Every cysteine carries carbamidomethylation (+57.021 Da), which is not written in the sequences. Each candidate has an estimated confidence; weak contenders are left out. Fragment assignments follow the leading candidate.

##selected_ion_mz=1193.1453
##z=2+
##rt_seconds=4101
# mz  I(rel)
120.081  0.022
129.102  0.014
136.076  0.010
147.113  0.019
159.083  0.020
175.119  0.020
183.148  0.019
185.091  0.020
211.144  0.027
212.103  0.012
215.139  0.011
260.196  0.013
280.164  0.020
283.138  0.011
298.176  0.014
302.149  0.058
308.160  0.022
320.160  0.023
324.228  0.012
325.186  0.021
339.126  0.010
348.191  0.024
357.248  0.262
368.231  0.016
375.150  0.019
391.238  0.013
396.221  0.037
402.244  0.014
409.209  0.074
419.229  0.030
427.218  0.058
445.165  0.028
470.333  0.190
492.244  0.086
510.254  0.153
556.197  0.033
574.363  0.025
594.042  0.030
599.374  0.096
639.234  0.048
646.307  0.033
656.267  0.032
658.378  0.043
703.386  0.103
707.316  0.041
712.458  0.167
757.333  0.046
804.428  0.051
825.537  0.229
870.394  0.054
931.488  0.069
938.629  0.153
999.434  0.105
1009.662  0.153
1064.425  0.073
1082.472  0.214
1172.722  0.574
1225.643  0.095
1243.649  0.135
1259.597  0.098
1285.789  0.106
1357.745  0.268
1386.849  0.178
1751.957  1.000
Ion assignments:
y1 +K 147.113
y2 +L 260.196
y3 +P 357.248
y4 +L 470.333
y5 +E 599.374
y6 +L 712.458
y7 +L 825.537
y8 +L 938.629
y9 +A 1009.662
y10 +Y 1172.722
y12 +TI 1386.849
b4 427.218
b8 757.333
b10 +NQ 999.434
y1-H2O 129.102
b3-H2O 308.160
b4-H2O 409.209
b5-H2O 510.254
b11-H2O 1082.472
a2 185.091
a3 298.176
int(LP-CO) 183.148
int(LP) 211.144
int(TL) 215.139
int(LPL) 324.228
int(IYA) 348.191
int(TTGD) 375.150
immonium Y 136.076
Sequence: [Gln->pyro-Glu]-QTLTTGDGNQTIYALLLELPLK (very high)
PTMs: cyclisation to pyroglutamate on the N-terminus; Error: -3.3 ppm; Explained intensity: 51%; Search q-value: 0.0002; Protein: Alpha-glucan water dikinase-like N-terminal Ig-like domain-containing protein (PPAR00522_LOCUS14156, A0A7S0V7M8); Residues the ladder does not order: Q1-T4, T5-G8, N9-Q10, T11-I12

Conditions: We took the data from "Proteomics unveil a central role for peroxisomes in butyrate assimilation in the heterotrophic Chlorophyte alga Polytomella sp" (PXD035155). Sample from Polytomella sp. SAG 198.80. Enzymatic digestion was performed using trypsin. Spectrometer: Q Exactive HF.